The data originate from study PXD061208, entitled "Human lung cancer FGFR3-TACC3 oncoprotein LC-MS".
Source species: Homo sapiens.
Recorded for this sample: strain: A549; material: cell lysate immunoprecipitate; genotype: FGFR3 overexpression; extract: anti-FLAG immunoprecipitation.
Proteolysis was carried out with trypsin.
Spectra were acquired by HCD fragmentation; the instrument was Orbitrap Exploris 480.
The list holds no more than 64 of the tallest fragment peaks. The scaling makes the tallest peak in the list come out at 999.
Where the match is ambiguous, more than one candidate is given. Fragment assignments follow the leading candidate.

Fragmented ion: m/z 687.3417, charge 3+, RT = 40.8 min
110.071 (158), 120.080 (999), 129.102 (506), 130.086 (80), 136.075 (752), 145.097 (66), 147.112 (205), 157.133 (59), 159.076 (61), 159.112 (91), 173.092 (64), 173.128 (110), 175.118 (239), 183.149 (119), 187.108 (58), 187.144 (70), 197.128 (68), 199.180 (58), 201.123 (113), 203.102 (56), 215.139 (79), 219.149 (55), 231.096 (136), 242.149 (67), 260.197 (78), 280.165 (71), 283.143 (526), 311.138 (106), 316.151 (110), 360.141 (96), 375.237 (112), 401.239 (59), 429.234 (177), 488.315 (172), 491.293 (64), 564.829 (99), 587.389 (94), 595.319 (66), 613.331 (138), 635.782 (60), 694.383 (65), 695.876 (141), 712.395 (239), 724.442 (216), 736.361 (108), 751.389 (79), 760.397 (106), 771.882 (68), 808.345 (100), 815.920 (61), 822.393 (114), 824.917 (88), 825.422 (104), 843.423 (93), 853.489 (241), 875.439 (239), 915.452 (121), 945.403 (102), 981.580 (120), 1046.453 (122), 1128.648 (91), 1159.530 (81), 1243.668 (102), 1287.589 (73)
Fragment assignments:
y1 +R: 175.118
y3 +SI: 375.237
y4 +I: 488.315
y5 +V: 587.389
y6 +H: 724.442
y7 +E: 853.489
y8 +K: 981.580
y8^2+: 491.293
y9 +F: 1128.648
y9^2+: 564.829
y10 +D: 1243.668
y11^2+ +F: 695.876
y12^2+ +E: 760.397
y13^2+ +E: 824.917
y14^2+ +T: 875.439
b2 +FY: 311.138
y10-H2O^2+: 613.331
y12-H2O^2+: 751.389
y13-H2O^2+: 815.920
a2: 283.143
internal IS-CO: 173.128
internal IS: 201.123
internal TE-CO: 203.102
internal TE: 231.096
internal TEE: 360.141
immonium H: 110.071
immonium F: 120.080
immonium Y: 136.075
y13^2+ isotope: 825.422
Best hit: FYTEEFDFKEHVISIR (firm)
Formula: C97H138N22O28; Calculated mass: 2059.0051 Da; Error: -0.9 ppm; Cleavages seen: 13 of 15; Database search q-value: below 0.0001; Neutral mass: 2059.003 Da